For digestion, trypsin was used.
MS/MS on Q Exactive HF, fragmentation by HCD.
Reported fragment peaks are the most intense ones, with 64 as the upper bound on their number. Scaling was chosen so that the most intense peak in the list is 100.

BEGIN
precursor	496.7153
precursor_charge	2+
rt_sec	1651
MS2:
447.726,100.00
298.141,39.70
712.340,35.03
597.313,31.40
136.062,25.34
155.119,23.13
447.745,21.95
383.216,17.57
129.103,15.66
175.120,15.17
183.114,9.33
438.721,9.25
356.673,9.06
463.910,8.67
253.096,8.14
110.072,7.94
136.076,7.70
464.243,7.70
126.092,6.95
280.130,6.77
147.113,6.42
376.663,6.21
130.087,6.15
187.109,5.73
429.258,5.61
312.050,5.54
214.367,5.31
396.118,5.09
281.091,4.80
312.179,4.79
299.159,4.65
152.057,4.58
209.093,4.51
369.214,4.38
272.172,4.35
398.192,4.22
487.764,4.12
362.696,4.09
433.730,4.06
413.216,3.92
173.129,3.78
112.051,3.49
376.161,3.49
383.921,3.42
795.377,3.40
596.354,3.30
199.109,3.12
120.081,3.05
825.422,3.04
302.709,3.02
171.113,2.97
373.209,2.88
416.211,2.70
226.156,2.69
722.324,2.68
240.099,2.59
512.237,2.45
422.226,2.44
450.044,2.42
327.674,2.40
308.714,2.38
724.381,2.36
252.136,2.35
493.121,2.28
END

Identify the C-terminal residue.
Residue: arginine (R).

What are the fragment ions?
175.120  y1
312.179  y2
383.216  y3
597.313  y5
299.159  y5^2
712.340  y6
356.673  y6^2
825.422  y7
413.216  y7^2
281.091  b2
396.118  b3
183.114  b2-H3PO4
298.141  b3-H3PO4
512.237  b5-H3PO4
253.096  a2
447.726  p-H3PO4^2
110.072  H immonium

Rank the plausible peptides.
- S[+79.9663]LDVDAHR | 99%

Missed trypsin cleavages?
It has none.

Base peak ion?
At m/z 447.726 the ion is p-H3PO4^2, which denotes the whole peptide after loss of phosphoric acid.